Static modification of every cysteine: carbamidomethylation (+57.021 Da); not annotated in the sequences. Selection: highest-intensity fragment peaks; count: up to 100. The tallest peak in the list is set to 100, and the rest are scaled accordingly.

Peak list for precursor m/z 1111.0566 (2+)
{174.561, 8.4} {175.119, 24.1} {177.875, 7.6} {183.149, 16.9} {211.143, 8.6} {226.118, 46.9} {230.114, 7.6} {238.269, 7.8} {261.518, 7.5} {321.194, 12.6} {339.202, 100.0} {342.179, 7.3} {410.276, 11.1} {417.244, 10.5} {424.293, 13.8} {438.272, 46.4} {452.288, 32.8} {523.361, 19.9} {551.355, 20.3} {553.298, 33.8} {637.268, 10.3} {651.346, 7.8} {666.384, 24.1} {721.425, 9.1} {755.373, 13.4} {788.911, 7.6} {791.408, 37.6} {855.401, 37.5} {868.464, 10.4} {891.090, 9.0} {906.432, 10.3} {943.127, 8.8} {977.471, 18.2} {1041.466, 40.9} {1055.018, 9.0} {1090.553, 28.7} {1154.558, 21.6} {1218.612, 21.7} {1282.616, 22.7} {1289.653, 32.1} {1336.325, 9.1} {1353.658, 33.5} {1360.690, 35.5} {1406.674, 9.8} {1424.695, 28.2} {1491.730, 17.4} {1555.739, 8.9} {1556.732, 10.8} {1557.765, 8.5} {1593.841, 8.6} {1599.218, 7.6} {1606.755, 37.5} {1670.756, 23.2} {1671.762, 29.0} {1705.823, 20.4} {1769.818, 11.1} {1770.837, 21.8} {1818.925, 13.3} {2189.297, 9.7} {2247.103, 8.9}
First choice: LPQLVDMAAQIADGM[Oxidation]AYIER
Reliability: 99%
Other candidates: -
PTMs: oxidation on M15
Error: +3.0 ppm
Explained intensity: 83%
Bond coverage: 14 of 19
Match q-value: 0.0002
Order taken from the database: L1-P2, A12-D13, G14-M15, A16-Y17, I18-E19
Explained peaks: y1 = 175.119; a2 = 183.149; b2 = 211.143; int(PQ) = 226.118; b3-H2O = 321.194; b3 = 339.202; y3 = 417.244; a4 = 424.293; int(PQLV) = 438.272; b4 = 452.288; a5 = 523.361; b5 = 551.355; int(PQLVD) = 553.298; y5 = 651.346; b6 = 666.384; y7-CH4SO = 791.408; y7 = 855.401; b8 = 868.464; y8-CH4SO = 906.432; y9-CH4SO = 977.471; y9 = 1041.466; y10-CH4SO = 1090.553; y10 = 1154.558; y11-CH4SO = 1218.612; y11 = 1282.616; y12-CH4SO = 1289.653; y12 = 1353.658; y13-CH4SO = 1360.690; y13 = 1424.695; y14-CH4SO = 1491.730; y14 = 1555.739; y14 isotope = 1556.732; y15-CH4SO = 1606.755; y15 = 1670.756; y15 isotope = 1671.762; y16-CH4SO = 1705.823; y16 = 1769.818; y16 isotope = 1770.837

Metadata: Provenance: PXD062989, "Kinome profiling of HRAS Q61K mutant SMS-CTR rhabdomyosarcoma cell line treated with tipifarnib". Sample origin: Homo sapiens. Recorded for this sample: strain: SMS-CTR; material: rhabdomyosarcoma cell line; genotype: HRAS Q61K mutant; extract: multiplexed kinase inhibitor bead enrichment. Digested with trypsin. The fragmentation method was HCD, and the measurements were made on Q Exactive HF.